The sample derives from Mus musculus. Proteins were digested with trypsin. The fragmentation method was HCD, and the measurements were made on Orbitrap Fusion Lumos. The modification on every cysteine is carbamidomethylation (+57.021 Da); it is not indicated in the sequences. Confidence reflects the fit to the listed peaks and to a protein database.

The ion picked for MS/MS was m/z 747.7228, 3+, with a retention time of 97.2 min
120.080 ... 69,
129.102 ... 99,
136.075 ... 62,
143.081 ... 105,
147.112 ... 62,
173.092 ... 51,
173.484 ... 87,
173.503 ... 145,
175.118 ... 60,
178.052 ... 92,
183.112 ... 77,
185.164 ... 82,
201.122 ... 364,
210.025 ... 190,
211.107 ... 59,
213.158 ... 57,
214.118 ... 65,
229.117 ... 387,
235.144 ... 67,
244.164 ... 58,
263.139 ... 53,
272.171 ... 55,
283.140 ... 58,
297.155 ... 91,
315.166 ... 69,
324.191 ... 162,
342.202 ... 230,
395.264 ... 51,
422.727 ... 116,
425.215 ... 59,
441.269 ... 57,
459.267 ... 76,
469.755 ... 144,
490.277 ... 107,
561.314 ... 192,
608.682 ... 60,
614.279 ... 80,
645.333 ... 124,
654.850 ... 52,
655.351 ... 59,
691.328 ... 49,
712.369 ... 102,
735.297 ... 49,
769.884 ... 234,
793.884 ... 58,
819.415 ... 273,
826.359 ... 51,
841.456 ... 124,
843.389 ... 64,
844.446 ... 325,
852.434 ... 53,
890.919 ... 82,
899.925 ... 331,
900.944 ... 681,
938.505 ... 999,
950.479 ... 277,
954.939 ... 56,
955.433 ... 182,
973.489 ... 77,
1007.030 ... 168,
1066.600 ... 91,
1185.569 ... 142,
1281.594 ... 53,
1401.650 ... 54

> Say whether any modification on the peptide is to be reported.
No.

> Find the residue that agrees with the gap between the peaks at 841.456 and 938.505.
A difference of 97.049 is observed; it matches proline (P), residue mass 97.053.

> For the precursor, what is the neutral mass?
Computed: 2240.147 Da. Method: (m/z − 1.00728) × 3.

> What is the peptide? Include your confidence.
EVIVYVDDNQKPPVGEGLNR - almost certain

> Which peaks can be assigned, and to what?
immonium Y 136.075; y1 175.118; internal-VI-CO 185.164; a2 201.122; b2-H2O 211.107; internal-VI 213.158; b2 229.117; internal-VY-CO 235.144; internal-VY 263.139; b3-H2O 324.191; b3 342.202; b4 441.269; y4 459.267; y9(2+) 469.755; y6 645.333; y12(2+) 654.850; y12(2+) isotope 655.351; y13(2+) 712.369; y14(2+) 769.884; y15(2+) 819.415; y8 841.456; y16(2+) 900.944; y9 938.505; y17(2+) 950.479; y18(2+) 1007.030; y10 1066.600
Further peaks fit a co-eluting peptide: AAATQPDGKDTPDEPWAFPAR [z=3] - b2 143.081; b3 214.118; b4 315.166; y4 490.277; y5 561.314; y7 844.446; y8 973.489; y10 1185.569; y12 1401.650